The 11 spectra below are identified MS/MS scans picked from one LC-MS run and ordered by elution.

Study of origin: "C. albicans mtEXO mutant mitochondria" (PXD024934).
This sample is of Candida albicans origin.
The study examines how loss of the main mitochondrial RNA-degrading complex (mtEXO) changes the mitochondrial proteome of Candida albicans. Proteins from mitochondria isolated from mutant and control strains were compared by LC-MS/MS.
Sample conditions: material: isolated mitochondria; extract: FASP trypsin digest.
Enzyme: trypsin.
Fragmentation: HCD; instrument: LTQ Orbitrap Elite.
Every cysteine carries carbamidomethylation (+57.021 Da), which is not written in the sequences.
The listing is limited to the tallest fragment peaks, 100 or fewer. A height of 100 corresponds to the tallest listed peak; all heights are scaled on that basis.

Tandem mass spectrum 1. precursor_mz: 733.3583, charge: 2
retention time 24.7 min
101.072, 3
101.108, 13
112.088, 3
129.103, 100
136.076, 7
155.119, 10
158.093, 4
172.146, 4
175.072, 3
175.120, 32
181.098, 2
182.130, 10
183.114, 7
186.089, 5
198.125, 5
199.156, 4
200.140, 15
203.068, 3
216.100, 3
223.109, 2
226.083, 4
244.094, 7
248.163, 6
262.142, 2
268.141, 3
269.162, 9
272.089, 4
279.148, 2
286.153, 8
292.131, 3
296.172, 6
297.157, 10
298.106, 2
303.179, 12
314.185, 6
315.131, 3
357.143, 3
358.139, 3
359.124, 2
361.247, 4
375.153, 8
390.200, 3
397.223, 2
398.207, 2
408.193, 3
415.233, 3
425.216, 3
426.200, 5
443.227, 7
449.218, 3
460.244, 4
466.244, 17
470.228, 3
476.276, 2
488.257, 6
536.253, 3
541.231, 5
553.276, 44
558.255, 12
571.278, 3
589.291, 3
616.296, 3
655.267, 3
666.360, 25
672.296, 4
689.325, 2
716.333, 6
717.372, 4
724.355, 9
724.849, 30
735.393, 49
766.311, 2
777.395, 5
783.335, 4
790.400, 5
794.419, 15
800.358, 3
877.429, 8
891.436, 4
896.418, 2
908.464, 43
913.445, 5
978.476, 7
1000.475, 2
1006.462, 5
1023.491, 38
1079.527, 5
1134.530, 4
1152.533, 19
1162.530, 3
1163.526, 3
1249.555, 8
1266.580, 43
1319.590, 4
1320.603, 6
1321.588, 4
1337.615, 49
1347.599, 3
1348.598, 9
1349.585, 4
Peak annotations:
175.120 → y1 +R
303.179 → y2 +Q
466.244 → y3 +Y
553.276 → y4 +S
666.360 → y5 +L
794.419 → y6 +Q
908.464 → y7 +N
1023.491 → y8 +D
1152.533 → y9 +E
1266.580 → y10 +N
1337.615 → y11 +A
200.140 → b2 +KA
314.185 → b3 +N
443.227 → b4 +E
558.255 → b5 +D
672.296 → b6 +N
800.358 → b7 +Q
913.445 → b8 +L
1000.475 → b9 +S
158.093 → y1-NH3
286.153 → y2-NH3
449.218 → y3-NH3
536.253 → y4-NH3
777.395 → y6-NH3
891.436 → y7-NH3
1006.462 → y8-NH3
1134.530 → y9-H2O
1249.555 → y10-NH3
182.130 → b2-H2O
183.114 → b2-NH3
296.172 → b3-H2O
297.157 → b3-NH3
425.216 → b4-H2O
426.200 → b4-NH3
541.231 → b5-NH3
655.267 → b6-NH3
783.335 → b7-NH3
896.418 → b8-NH3
101.108 → a1
172.146 → a2
415.233 → a4
724.355 → precursor-H2O++
724.849 → precursor-NH3++
186.089 → AN internal
216.100 → NE-CO internal
226.083 → NE-H2O internal
244.094 → NE internal
292.131 → YQ internal
315.131 → ANE internal
358.139 → DNQ internal
359.124 → NED internal
101.072 → Q immonium
112.088 → R-NH3 immonium
136.076 → Y immonium
Shortlist:
1. KANEDNQLSYQR, 99%
Molecular formula: C60H96N20O23 | Backbone bonds with an ion: 11 of 11 | Order not shown by the fragments: none

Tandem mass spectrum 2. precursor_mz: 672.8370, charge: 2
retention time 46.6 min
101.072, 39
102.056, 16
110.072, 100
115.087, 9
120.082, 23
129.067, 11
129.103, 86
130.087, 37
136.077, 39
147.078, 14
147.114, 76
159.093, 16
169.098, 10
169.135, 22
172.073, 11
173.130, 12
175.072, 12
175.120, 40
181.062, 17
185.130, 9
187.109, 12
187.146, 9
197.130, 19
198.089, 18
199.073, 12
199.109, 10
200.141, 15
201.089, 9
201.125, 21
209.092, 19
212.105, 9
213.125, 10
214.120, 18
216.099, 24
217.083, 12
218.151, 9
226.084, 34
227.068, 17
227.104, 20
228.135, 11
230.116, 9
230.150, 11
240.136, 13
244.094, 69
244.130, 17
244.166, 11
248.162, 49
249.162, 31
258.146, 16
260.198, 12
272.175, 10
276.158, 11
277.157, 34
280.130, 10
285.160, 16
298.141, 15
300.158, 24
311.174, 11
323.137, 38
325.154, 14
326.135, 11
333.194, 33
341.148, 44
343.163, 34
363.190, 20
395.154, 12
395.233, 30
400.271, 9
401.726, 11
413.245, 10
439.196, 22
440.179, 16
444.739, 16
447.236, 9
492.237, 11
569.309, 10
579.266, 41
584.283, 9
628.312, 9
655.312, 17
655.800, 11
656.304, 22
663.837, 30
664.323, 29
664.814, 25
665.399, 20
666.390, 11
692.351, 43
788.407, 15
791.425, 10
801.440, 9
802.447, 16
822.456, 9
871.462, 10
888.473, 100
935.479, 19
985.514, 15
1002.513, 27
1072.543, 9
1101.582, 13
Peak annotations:
147.114 → y1 +K
276.158 → y2 +E
363.190 → y3 +S
492.237 → y4 +E
579.266 → y5 +S
692.351 → y6 +L
791.425 → y7 +V
888.473 → y8 +P
444.739 → y8++
1002.513 → y9 +N
1101.582 → y10 +V
244.094 → b2 +QD
343.163 → b3 +V
129.103 → y1-H2O
130.087 → y1-NH3
258.146 → y2-H2O
226.084 → b2-H2O
227.068 → b2-NH3
325.154 → b3-H2O
326.135 → b3-NH3
439.196 → b4-H2O
440.179 → b4-NH3
101.072 → a1
216.099 → a2
663.837 → precursor-H2O++
664.323 → precursor-NH3++
311.174 → VNP internal
102.056 → E immonium
Shortlist:
1. QDVNPVLSESEK, 99%
Molecular formula: C56H93N15O23 | Backbone bonds with an ion: 10 of 11 | Order not shown by the fragments: Q1-D2

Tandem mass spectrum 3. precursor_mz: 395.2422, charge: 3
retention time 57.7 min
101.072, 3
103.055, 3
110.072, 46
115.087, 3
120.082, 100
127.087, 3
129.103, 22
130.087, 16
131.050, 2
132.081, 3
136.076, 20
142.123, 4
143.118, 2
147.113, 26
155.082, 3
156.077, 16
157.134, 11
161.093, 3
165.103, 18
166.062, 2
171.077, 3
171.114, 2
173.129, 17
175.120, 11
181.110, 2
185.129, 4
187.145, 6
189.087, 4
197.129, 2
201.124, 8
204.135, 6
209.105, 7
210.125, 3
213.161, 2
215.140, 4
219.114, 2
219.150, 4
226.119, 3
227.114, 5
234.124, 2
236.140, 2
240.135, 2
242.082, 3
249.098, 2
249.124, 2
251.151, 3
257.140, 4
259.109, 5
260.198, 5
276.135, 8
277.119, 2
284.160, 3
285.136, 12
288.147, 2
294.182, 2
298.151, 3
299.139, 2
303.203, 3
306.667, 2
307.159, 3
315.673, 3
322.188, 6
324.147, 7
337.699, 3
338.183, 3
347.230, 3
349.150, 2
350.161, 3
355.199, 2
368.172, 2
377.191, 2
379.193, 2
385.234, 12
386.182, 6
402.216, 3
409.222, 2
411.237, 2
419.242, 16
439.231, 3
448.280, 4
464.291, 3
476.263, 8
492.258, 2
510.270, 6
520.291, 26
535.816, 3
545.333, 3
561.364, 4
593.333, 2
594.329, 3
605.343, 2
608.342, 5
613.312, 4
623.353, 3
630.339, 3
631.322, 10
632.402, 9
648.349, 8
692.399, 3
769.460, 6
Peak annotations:
147.113 → y1 +K
260.198 → y2 +L
347.230 → y3 +S
448.280 → y4 +T
561.364 → y5 +I
632.402 → y6 +A
769.460 → y7 +H
385.234 → y7++
535.816 → y10++ +TSI
215.140 → b2 +IT
623.353 → b6
419.242 → b8++ +IT
129.103 → y1-H2O
130.087 → y1-NH3
197.129 → b2-H2O
284.160 → b3-H2O
605.343 → b6-H2O
187.145 → a2
322.188 → IHA internal
338.183 → SIH internal
409.222 → SIHA internal
439.231 → TSIH internal
110.072 → H immonium
Shortlist:
1. ITSIHAITSLK, 99%
Molecular formula: C53H94N14O16 | Backbone bonds with an ion: 9 of 10 | Order not shown by the fragments: S3-I4

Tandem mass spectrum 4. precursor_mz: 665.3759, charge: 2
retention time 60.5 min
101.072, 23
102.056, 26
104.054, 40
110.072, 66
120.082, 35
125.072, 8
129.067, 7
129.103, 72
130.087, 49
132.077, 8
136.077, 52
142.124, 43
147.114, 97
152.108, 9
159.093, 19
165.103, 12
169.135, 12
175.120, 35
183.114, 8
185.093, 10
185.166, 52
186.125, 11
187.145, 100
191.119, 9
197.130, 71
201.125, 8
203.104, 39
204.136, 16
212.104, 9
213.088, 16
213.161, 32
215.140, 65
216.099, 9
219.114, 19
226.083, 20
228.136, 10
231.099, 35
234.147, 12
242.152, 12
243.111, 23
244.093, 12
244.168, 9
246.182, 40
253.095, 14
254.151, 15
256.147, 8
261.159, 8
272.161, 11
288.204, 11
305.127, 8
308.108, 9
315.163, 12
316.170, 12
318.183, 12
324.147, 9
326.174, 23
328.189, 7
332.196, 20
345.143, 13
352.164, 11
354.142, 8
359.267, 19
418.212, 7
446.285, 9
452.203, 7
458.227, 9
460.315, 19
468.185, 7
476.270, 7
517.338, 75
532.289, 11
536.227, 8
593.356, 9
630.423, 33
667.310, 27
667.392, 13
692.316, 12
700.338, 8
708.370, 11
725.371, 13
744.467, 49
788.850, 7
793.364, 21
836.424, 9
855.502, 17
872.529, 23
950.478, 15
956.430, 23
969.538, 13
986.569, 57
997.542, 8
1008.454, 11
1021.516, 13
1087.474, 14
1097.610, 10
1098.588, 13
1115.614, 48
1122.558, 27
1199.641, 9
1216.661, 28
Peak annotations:
147.114 → y1 +K
246.182 → y2 +V
359.267 → y3 +L
460.315 → y4 +T
517.338 → y5 +G
630.423 → y6 +L
744.467 → y7 +N
872.529 → y8 +Q
986.569 → y9 +N
1115.614 → y10 +E
1216.661 → y11 +T
215.140 → b2 +IT
458.227 → b4 +EN
129.103 → y1-H2O
130.087 → y1-NH3
855.502 → y8-NH3
969.538 → y9-NH3
1097.610 → y10-H2O
1098.588 → y10-NH3
1199.641 → y11-NH3
197.130 → b2-H2O
326.174 → b3-H2O
187.145 → a2
254.151 → LGT-H2O internal
272.161 → LGT internal
345.143 → TEN internal
101.072 → Q immonium
102.056 → E immonium
Shortlist:
1. ITENQNLGTLVK, 99%
Molecular formula: C57H100N16O20 | Backbone bonds with an ion: 11 of 11 | Order not shown by the fragments: none

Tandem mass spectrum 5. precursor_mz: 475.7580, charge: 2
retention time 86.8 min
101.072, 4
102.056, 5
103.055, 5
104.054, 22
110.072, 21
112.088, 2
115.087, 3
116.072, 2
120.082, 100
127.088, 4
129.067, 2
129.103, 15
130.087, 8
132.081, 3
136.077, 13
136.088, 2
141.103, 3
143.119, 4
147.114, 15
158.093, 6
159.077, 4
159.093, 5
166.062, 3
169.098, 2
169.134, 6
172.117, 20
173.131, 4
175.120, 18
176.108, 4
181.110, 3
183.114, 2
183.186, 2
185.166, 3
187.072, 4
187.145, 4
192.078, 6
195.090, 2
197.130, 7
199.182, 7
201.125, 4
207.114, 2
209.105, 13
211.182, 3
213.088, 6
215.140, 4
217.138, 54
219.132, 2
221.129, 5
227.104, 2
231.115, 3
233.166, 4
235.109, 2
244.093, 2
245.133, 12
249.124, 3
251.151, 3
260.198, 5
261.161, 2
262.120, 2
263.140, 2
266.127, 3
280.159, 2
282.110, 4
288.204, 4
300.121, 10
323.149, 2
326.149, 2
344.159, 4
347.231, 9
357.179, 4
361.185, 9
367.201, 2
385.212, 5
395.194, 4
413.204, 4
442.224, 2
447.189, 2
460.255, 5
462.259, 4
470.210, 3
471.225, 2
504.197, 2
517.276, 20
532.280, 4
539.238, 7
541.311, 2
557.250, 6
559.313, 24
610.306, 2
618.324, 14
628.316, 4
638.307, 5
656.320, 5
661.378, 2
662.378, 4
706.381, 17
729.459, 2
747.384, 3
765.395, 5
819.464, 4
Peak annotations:
147.114 → y1 +K
260.198 → y2 +L
347.231 → y3 +S
462.259 → y4 +D
559.313 → y5 +P
280.159 → y5++
706.381 → y6 +F
819.464 → y7 +L
245.133 → b2 +ML
129.103 → y1-H2O
130.087 → y1-NH3
217.138 → a2
282.110 → PDS-H2O internal
300.121 → PDS internal
413.204 → PDSL internal
447.189 → FPDS internal
104.054 → M immonium
120.082 → F immonium
Shortlist:
1. MLFPDSLK, 99%
Molecular formula: C44H71N9O12S | Backbone bonds with an ion: 7 of 7 | Order not shown by the fragments: none

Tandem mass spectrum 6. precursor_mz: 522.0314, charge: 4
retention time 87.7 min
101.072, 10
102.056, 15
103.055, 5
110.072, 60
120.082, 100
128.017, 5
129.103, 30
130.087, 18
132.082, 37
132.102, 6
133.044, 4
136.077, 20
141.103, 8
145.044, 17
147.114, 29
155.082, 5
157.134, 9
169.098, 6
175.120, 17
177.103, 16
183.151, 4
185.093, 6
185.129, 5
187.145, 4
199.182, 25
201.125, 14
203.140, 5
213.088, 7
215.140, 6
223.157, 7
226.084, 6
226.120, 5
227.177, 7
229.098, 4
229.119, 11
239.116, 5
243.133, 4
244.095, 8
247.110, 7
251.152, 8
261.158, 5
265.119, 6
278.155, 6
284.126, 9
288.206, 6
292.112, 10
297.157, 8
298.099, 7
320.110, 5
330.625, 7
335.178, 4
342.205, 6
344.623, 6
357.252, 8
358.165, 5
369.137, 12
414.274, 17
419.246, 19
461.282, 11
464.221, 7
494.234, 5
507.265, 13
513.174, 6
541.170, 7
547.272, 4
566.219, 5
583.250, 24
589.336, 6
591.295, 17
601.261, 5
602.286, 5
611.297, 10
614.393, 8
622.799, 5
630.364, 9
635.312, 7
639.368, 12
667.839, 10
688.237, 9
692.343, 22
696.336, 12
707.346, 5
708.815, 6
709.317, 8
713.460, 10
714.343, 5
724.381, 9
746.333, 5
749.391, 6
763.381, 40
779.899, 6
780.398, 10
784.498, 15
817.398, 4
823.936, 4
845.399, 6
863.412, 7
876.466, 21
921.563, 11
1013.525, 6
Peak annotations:
147.114 → y1 +K
278.155 → y2 +M
335.178 → y3 +G
464.221 → y4 +E
707.346 → y6 +KD
611.297 → y10++
667.839 → y11++ +I
724.381 → y12++ +L
823.936 → y14++ +AQ
227.177 → b2 +II
342.205 → b3 +D
129.103 → y1-H2O
130.087 → y1-NH3
602.286 → y10-H2O++
779.899 → y13-NH3++
199.182 → a2
101.072 → Q immonium
102.056 → E immonium
780.398 → y13-NH3++ M+1
Shortlist:
1. IIDPAQLIEEQKKDEGMK, 90%
Molecular formula: C90H153N23O31S | Backbone bonds with an ion: 11 of 17 | Order not shown by the fragments: A5-Q6, E9-K12, K13-D14

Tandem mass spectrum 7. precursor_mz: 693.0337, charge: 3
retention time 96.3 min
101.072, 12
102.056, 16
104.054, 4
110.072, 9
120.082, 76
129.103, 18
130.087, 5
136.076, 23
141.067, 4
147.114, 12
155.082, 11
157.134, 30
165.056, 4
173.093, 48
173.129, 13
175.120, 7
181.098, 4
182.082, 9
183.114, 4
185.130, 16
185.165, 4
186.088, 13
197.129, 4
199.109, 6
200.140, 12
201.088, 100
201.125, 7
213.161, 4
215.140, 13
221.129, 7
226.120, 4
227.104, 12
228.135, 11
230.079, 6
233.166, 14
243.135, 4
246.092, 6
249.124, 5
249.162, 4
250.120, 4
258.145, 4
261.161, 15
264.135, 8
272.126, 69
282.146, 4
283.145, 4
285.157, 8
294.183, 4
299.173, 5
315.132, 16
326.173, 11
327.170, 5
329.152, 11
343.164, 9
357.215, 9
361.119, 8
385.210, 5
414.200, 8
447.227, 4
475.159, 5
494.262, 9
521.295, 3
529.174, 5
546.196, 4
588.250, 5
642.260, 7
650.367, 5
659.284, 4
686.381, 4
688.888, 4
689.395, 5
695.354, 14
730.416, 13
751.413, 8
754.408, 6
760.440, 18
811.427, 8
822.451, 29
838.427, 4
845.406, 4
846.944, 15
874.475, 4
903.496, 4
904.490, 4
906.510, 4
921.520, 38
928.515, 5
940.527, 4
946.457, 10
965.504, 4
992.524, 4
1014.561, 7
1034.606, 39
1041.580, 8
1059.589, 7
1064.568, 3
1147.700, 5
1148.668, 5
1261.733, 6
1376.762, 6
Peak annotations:
147.114 → y1 +K
199.109 → y3++ +SY
494.262 → y4 +P
650.367 → y5 +R
751.413 → y6 +T
822.451 → y7 +A
921.520 → y8 +V
1034.606 → y9 +I
1147.700 → y10 +I
1261.733 → y11 +N
1376.762 → y12 +D
688.888 → y12++
754.408 → y13++ +M
811.427 → y14++ +N
846.944 → y15++ +A
903.496 → y16++ +I
201.088 → b2 +AE
272.126 → b3 +A
385.210 → b4 +I
129.103 → y1-H2O
130.087 → y1-NH3
904.490 → y8-NH3
838.427 → y15-NH3++
173.093 → a2
357.215 → a4
157.134 → AI-CO internal
185.130 → AI internal
185.165 → IV-CO internal
186.088 → AN internal
200.140 → NI-CO internal
213.161 → IV internal
228.135 → NI internal
230.079 → DN internal
246.092 → NM internal
299.173 → IAN internal
343.164 → DNI internal
361.119 → NMD internal
102.056 → E immonium
104.054 → M immonium
136.076 → Y immonium
689.395 → y12++ M+1
Shortlist:
1. AEAIANMDNIIVATRPSYK, 99%
Molecular formula: C90H149N25O29S | Backbone bonds with an ion: 16 of 18 | Order not shown by the fragments: A1-E2, S17-Y18

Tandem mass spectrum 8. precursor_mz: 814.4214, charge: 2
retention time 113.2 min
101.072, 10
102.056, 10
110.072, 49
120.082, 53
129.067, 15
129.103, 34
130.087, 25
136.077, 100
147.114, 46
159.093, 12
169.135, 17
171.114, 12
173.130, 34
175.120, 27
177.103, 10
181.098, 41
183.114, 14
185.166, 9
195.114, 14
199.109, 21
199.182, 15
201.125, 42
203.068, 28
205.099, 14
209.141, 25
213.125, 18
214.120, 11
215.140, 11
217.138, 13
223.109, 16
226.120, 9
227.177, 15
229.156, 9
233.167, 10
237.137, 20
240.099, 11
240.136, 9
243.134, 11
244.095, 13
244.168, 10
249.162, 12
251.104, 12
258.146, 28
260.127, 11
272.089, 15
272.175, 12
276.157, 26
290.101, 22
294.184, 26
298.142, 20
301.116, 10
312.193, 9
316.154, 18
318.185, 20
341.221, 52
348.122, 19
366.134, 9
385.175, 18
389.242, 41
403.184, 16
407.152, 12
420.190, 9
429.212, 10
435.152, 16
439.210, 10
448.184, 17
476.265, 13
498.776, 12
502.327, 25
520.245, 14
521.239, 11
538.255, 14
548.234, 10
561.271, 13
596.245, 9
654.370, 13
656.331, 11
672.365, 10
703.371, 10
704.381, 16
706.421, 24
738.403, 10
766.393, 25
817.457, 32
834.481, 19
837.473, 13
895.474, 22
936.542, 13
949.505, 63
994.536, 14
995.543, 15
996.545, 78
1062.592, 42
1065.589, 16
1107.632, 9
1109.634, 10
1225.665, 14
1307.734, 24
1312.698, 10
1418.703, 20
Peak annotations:
147.114 → y1 +K
276.157 → y2 +E
389.242 → y3 +L
502.327 → y4 +I
706.421 → y6 +GF
834.481 → y7 +Q
949.505 → y8 +D
1062.592 → y9 +L
1225.665 → y10 +Y
1312.698 → y11 +S
201.125 → b2 +LS
316.154 → b3 +D
403.184 → b4 +S
129.103 → y1-H2O
130.087 → y1-NH3
258.146 → y2-H2O
817.457 → y7-NH3
183.114 → b2-H2O
298.142 → b3-H2O
385.175 → b4-H2O
548.234 → b5-H2O
173.130 → a2
272.089 → SDS-H2O internal
290.101 → SDS internal
301.116 → DQG internal
318.185 → GFI internal
348.122 → DSY-H2O internal
366.134 → DSY internal
448.184 → DQGF internal
520.245 → YLDQ internal
101.072 → Q immonium
102.056 → E immonium
120.082 → F immonium
136.077 → Y immonium
Shortlist:
1. LSDSYLDQGFILEK, 99%
Molecular formula: C74H114N16O25 | Backbone bonds with an ion: 11 of 13 | Order not shown by the fragments: L1-S2, G9-F10

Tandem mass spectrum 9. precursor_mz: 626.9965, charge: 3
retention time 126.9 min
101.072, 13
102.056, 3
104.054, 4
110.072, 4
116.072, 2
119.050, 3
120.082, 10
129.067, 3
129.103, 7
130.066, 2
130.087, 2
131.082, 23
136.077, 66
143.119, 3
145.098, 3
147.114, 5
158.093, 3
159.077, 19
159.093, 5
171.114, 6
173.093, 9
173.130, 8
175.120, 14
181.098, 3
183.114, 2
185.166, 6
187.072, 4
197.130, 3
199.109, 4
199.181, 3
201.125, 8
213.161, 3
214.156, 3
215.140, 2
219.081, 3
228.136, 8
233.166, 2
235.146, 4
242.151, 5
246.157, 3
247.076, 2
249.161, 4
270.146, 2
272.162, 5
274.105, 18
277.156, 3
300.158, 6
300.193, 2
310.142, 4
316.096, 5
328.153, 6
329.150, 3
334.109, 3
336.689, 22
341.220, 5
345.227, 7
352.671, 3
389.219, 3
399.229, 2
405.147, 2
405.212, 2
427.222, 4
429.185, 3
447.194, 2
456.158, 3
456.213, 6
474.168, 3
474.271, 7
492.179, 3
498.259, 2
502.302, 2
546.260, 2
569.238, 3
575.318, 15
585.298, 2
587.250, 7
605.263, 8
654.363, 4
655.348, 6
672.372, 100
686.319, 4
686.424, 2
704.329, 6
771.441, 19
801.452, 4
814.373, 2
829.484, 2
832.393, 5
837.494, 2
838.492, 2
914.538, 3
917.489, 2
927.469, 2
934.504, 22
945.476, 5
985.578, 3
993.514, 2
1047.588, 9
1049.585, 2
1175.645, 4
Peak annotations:
175.120 → y1 +R
246.157 → y2 +A
345.227 → y3 +V
474.271 → y4 +E
575.318 → y5 +T
672.372 → y6 +P
336.689 → y6++
771.441 → y7 +V
934.504 → y8 +Y
1047.588 → y9 +L
1175.645 → y10 +Q
159.077 → b2 +SA
274.105 → b3 +D
405.147 → b4 +M
492.179 → b5 +S
605.263 → b6 +L
704.329 → b7 +V
832.393 → b8 +Q
945.476 → b9 +L
158.093 → y1-NH3
654.363 → y6-H2O
655.348 → y6-NH3
474.168 → b5-H2O
587.250 → b6-H2O
686.319 → b7-H2O
927.469 → b9-H2O
131.082 → a2
143.119 → VA-CO internal
171.114 → VA internal
173.130 → SL-CO internal
181.098 → PT-H2O internal
183.114 → SL-H2O internal
185.166 → LV-CO internal
187.072 → AD internal
197.130 → VP internal
199.109 → PT internal
201.125 → SL internal
213.161 → LV internal
214.156 → QL-CO internal
219.081 → MS internal
228.136 → VQ internal
242.151 → QL internal
247.076 → DM internal
249.161 → LY-CO internal
277.156 → LY internal
300.158 → EVA internal
300.193 → SLV internal
310.142 → PTE-H2O internal
316.096 → DMS-H2O internal
328.153 → PTE internal
334.109 → DMS internal
341.220 → LVQ internal
427.222 → VPTE internal
447.194 → DMSL internal
498.259 → PTEVA internal
101.072 → Q immonium
102.056 → E immonium
104.054 → M immonium
136.077 → Y immonium
Shortlist:
1. SADMSLVQLYVPTEVAR, 99%
Molecular formula: C82H135N21O27S | Backbone bonds with an ion: 15 of 16 | Order not shown by the fragments: S1-A2

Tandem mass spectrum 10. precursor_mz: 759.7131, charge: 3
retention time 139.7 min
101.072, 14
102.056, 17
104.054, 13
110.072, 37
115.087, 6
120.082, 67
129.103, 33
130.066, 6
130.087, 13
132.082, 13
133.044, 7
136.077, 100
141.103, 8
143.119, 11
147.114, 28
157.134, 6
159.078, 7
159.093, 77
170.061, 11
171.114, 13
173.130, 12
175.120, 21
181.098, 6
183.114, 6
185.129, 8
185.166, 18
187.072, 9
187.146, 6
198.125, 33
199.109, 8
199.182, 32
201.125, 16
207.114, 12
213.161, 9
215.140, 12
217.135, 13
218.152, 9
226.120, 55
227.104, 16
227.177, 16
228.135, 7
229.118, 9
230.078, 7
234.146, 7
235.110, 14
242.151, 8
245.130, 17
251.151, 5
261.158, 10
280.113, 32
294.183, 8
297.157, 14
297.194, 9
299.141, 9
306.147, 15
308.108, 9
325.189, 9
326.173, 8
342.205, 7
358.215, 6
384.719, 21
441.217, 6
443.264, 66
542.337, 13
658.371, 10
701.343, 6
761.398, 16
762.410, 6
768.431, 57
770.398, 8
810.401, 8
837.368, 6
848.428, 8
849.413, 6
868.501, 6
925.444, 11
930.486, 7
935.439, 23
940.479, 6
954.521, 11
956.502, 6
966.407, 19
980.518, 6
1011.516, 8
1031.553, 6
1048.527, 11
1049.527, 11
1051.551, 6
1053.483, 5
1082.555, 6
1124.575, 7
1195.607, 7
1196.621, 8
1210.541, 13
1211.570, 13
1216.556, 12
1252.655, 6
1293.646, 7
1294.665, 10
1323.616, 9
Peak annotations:
147.114 → y1 +K
218.152 → y2 +A
443.264 → y4 +PQ
542.337 → y5 +V
768.431 → y7 +PE
384.719 → y7++
954.521 → y8 +W
181.098 → b3++ +KMT
837.368 → b7
966.407 → b8 +E
1210.541 → b10 +PF
1323.616 → b11 +I
129.103 → y1-H2O
130.087 → y1-NH3
201.125 → y2-NH3
1294.665 → y11-NH3
297.157 → PQA internal
325.189 → VPQ internal
326.173 → PEV internal
358.215 → PFI internal
770.398 → PFIWPE internal
101.072 → Q immonium
102.056 → E immonium
104.054 → M immonium
120.082 → F immonium
159.093 → W immonium
Shortlist:
1. KMTVDMMEPFIWPEVPQAK, 99%
Molecular formula: C104H161N23O28S3 | Backbone bonds with an ion: 10 of 18 | Order not shown by the fragments: K1-T3, V4-M7, P9-F10, P13-E14, P16-Q17

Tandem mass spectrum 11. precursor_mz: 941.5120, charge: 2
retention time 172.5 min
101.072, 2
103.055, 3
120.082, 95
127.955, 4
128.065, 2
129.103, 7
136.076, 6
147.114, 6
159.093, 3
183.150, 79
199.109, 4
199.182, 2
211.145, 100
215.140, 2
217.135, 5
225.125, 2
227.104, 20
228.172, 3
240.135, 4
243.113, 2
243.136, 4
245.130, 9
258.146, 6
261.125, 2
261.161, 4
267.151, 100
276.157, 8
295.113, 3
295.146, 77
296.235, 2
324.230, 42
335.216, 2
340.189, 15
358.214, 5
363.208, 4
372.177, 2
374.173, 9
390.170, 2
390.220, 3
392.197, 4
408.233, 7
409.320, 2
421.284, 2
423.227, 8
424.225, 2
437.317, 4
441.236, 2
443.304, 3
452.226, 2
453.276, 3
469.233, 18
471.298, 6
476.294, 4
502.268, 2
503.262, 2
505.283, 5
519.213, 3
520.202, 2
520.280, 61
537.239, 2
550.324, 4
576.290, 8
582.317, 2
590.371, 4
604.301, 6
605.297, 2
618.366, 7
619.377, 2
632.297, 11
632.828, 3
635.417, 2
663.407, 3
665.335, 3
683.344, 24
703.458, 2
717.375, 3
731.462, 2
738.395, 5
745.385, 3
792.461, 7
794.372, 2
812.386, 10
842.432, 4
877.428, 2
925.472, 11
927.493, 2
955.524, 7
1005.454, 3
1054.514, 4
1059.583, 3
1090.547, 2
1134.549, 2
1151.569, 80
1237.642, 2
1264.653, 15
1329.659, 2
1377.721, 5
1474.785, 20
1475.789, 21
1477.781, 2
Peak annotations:
147.114 → y1 +K
276.157 → y2 +E
423.227 → y3 +F
520.280 → y4 +P
683.344 → y5 +Y
812.386 → y6 +E
925.472 → y7 +I
1054.514 → y8 +E
1151.569 → y9 +P
576.290 → y9++
1264.653 → y10 +L
632.828 → y10++
1474.785 → y12 +PI
295.146 → b2 +FF
408.233 → b3 +L
505.283 → b4 +P
618.366 → b5 +I
129.103 → y1-H2O
258.146 → y2-H2O
502.268 → y4-H2O
665.335 → y5-H2O
794.372 → y6-H2O
1134.549 → y9-NH3
390.220 → b3-H2O
267.151 → a2
590.371 → a5
183.150 → LP-CO internal
199.109 → PE-CO internal
211.145 → LP internal
215.140 → EI-CO internal
217.135 → PF-CO internal
225.125 → EI-H2O internal
227.104 → PE internal
243.136 → EI internal
245.130 → PF internal
261.125 → YP internal
261.161 → FL internal
324.230 → LPI internal
340.189 → LPE internal
358.214 → FLP internal
372.177 → EIE internal
374.173 → PFE internal
390.170 → EYP internal
421.284 → PILP internal
437.317 → LPIL internal
453.276 → ILPE internal
469.233 → PEIE internal
471.298 → FLPI internal
537.239 → EYPF internal
550.324 → PILPE internal
632.297 → PEIEY internal
663.407 → PILPEI internal
120.082 → F immonium
136.076 → Y immonium
1475.789 → y12 M+1
Shortlist:
1. FFLPILPEIEYPFEK, 99%
Molecular formula: C96H136N16O23 | Backbone bonds with an ion: 13 of 14 | Order not shown by the fragments: none